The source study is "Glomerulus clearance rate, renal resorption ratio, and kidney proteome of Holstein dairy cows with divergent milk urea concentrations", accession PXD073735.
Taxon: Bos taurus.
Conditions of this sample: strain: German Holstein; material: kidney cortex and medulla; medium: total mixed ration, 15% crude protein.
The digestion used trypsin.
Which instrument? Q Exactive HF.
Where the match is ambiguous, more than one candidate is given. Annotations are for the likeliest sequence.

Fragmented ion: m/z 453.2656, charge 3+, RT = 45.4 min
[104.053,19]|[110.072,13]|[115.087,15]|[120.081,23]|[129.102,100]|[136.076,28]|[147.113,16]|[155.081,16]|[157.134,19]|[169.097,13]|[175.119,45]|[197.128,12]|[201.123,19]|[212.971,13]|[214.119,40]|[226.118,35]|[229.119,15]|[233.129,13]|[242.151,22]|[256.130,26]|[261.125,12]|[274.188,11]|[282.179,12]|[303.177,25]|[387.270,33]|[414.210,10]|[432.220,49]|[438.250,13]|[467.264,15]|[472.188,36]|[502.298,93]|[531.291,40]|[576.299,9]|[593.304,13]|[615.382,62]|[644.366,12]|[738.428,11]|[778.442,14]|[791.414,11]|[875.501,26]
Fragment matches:
y1 175.119
y2 274.188
y3 387.270
y4 502.298
y5 615.382
y6 778.442
y7 875.501
y7(2+) 438.250
b5(2+) 242.151
internal PGT 256.130
Imm-Y 136.076
Peptide: VKPGTPYLDIVR
Conf.: 99%
Modifications: none
Elemental formula: C63H104N16O17
Theoretical neutral mass: 1356.7765 Da
Mass error: -1.2 ppm
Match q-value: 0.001
Precursor neutral mass: 1356.775 Da